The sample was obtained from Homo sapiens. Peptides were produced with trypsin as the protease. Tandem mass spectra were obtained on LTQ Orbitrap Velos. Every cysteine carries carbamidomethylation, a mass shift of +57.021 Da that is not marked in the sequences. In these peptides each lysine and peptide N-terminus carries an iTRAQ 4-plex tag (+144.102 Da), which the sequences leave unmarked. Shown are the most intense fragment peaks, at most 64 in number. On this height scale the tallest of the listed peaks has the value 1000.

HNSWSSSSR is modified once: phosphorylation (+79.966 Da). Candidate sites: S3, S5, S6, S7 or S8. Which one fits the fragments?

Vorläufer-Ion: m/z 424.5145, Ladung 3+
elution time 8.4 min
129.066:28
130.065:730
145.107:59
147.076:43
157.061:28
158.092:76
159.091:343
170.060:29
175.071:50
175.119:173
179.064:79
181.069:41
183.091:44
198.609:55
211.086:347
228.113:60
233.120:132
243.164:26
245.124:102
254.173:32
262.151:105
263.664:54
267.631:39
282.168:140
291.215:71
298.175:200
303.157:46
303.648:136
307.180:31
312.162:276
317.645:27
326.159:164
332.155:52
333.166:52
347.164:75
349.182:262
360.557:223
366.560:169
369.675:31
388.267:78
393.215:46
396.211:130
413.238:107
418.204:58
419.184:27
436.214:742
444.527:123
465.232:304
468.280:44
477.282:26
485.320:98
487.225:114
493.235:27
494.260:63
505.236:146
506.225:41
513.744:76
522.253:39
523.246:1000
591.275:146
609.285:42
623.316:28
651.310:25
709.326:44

The site that agrees with y5+ at 523.246 and y6+ at 709.326 is S3 and not S5. Localization to S3 is in line with y4+ at 436.214, y5+ at 523.246 and y6+ at 709.326; localization to S6 is not. Ion(s) y3+ at 349.182, y4+ at 436.214 and y5+ at 523.246: match for S3, no match for S7. S3 carries the modification: HNS(ph)WSSSSR.

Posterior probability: 99%
Annotated peaks: 175.119 (y1+) | 262.151 (y2+) | 349.182 (y3+) | 436.214 (y4+) | 523.246 (y5+) | 709.326 (y6+) | 282.168 (b1+) | 396.211 (b2+) | 198.609 (b2++) | 158.092 (y1-NH3+) | 245.124 (y2-NH3+) | 332.155 (y3-NH3+) | 418.204 (y4-H2O+) | 419.184 (y4-NH3+) | 505.236 (y5-H2O+) | 506.225 (y5-NH3+) | 465.232 (b3-H3PO4+) | 233.120 (b3-H3PO4++) | 651.310 (b4-H3PO4+) | 326.159 (b4-H3PO4++) | 369.675 (b5-H3PO4++) | 254.173 (a1+) | 147.076 (int SS-CO) | 157.061 (int SS-H2O) | 175.071 (int SS) | 159.091 (imm W) | 145.107 (intact tag)